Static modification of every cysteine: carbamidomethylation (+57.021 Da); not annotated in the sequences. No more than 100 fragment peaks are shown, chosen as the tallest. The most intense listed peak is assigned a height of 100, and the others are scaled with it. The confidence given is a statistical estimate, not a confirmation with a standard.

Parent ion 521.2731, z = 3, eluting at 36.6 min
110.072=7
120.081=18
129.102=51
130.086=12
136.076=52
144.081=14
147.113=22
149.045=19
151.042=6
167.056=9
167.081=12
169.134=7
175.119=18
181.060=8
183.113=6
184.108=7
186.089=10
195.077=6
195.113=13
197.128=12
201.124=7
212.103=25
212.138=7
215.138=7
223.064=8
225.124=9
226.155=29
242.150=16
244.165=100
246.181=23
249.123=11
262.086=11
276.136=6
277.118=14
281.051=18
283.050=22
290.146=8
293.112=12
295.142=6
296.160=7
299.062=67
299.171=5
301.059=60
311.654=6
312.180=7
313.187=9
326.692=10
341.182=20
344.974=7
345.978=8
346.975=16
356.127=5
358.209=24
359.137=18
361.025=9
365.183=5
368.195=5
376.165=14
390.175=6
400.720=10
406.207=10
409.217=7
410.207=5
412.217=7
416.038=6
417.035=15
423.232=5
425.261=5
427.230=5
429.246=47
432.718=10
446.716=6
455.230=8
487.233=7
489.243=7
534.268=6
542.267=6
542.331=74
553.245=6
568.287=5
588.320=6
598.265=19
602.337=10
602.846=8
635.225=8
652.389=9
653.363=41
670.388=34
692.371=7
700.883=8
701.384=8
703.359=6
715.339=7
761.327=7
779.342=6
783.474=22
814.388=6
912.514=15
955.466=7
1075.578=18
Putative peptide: PNM(ox)KYELQLANPK [very strong]
Modified residues: oxidation on M3
Molecular formula: C69H112N18O21S
Calculated monoisotopic mass: 1560.7970 Da
Explained intensity: 52%
Bond coverage: 11 of 12
Source protein: Pre-mRNA-processing-splicing factor 8 (PRPF8, Q6P2Q9)
Position in protein: 2290-2302
Taxon: Homo sapiens
Peak annotations: y1-H2O 129.102 | y1-NH3 130.086 | immonium Y 136.076 | y1 147.113 | a2 184.108 | internal-AN 186.089 | b2-NH3 195.077 | b2 212.103 | y2-H2O 226.155 | internal-LQ 242.150 | y2 244.165 | internal-NM(ox) 262.086 | internal-M(ox)K 276.136 | internal-YE 293.112 | b3-CH4SO 295.142 | internal-LAN 299.171 | internal-QLA 313.187 | y3-NH3 341.182 | y3 358.209 | b3 359.137 | b6^2 390.175 | y4-NH3 412.217 | internal-QLAN 427.230 | y4 429.246 | b7^2 446.716 | b4 487.233 | y5 542.331 | internal-NM(ox)KY 553.245 | y10^2 602.337 | y6-NH3 653.363 | y6 670.388 | b6-CH4SO 715.339 | b6-H2O 761.327 | b6 779.342 | y7 783.474 | y8 912.514 | y9 1075.578

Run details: The sample is from Homo sapiens. Which fragmentation method? HCD.